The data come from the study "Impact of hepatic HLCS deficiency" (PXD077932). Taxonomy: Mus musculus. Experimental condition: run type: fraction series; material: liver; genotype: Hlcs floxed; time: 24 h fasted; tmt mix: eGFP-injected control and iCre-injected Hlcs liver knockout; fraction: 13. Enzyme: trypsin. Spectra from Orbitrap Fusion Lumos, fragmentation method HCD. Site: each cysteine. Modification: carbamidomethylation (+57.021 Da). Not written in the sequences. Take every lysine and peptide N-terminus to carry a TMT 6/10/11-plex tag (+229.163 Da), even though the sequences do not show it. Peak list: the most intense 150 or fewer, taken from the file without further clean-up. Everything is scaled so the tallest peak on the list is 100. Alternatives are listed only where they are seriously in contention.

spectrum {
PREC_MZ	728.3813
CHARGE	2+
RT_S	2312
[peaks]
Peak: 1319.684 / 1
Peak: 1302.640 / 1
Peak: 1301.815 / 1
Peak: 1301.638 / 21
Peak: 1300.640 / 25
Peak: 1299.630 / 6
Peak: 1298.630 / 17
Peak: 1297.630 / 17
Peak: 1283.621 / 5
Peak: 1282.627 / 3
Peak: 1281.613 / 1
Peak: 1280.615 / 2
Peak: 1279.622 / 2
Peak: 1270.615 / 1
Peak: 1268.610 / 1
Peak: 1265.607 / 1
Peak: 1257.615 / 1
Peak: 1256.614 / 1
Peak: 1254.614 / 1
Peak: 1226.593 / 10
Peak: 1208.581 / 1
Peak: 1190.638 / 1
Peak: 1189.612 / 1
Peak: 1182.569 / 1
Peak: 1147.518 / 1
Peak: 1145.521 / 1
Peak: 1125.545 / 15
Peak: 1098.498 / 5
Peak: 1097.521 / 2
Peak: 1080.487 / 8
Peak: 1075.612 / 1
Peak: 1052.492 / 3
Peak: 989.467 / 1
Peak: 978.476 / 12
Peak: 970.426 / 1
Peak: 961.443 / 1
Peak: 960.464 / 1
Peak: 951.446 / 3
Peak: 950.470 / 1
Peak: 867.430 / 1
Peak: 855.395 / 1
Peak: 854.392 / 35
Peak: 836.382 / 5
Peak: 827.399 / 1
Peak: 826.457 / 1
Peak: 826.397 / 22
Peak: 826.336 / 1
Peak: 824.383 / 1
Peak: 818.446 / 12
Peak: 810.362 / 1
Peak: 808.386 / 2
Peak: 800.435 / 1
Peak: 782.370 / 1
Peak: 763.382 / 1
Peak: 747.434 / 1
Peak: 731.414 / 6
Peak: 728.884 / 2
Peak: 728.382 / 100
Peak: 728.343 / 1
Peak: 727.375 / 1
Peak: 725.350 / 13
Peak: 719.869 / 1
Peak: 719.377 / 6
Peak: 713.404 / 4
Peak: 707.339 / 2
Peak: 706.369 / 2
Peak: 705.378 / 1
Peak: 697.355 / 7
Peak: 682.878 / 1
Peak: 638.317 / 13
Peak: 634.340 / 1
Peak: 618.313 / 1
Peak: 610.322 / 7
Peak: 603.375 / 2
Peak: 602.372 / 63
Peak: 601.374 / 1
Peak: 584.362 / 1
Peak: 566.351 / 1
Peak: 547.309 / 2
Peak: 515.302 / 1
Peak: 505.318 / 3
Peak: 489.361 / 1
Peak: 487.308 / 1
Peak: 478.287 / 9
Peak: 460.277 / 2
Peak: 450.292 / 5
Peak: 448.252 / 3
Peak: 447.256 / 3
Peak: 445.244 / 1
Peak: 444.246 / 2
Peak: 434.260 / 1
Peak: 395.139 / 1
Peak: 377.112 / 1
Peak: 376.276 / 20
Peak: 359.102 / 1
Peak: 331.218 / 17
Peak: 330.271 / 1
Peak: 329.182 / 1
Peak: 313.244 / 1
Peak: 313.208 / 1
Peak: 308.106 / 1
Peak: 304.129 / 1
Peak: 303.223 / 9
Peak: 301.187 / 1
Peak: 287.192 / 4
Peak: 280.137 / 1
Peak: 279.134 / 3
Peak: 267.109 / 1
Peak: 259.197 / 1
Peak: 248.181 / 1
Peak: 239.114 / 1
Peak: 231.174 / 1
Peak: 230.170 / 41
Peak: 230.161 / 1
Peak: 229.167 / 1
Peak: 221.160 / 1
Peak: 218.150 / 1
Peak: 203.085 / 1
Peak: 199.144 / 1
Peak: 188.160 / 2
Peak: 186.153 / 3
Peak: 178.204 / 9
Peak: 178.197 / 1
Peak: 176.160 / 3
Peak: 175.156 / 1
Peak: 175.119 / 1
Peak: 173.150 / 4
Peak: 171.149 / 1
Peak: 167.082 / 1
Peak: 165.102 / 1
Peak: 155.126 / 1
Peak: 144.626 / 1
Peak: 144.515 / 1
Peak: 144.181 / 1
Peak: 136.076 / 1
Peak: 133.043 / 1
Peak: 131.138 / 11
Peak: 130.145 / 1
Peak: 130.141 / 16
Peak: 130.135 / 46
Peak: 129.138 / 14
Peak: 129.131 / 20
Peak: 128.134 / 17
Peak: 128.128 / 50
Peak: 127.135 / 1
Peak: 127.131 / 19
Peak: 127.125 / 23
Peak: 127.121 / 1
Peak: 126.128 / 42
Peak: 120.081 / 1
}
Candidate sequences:
- TFCSEPEK	99%
PTMs: only the fixed ones; Formula: C58[13C]8H104N12[15N]2O20S; Mass error: -0.0 ppm; Matched intensity: 77%; Bonds covered: 7 of 7; Observed mass: 1454.748 Da; Order not shown by the fragments: none
Identified fragments: 120.081 [Imm-F], 126.128 [reporter ion], 127.121 [reporter ion], 127.125 [reporter ion], 127.131 [reporter ion], 127.135 [reporter ion], 128.128 [reporter ion], 128.134 [reporter ion], 129.131 [reporter ion], 129.138 [reporter ion], 130.135 [reporter ion], 130.141 [reporter ion], 130.145 [reporter ion], 131.138 [reporter ion], 133.043 [Imm-C(cam)], 230.170 [cleaved tag], 231.174 [cleaved tag isotope], 303.223 [a1], 308.106 [int(FC)], 331.218 [b1], 359.102 [int(CSE-H2O)], 376.276 [y1], 377.112 [int(CSE)], 395.139 [int(FCS)], 450.292 [a2], 460.277 [b2-H2O], 478.287 [b2], 487.308 [y2-H2O], 505.318 [y2], 584.362 [y3-H2O], 602.372 [y3], 603.375 [y3 isotope], 610.322 [a3], 638.317 [b3], 697.355 [a4], 707.339 [b4-H2O], 713.404 [y4-H2O], 719.377 [parent-H2O^2+], 719.869 [parent-NH3^2+], 725.350 [b4], 728.382 [parent^2+], 728.884 [parent^2+ isotope], 731.414 [y4], 800.435 [y5-H2O], 818.446 [y5], 826.397 [a5], 827.399 [a5 isotope], 836.382 [b5-H2O], 854.392 [b5], 855.395 [b5 isotope], 951.446 [b6], 960.464 [y6-H2O], 961.443 [y6-NH3], 978.476 [y6], 1052.492 [a7], 1080.487 [b7], 1125.545 [y7]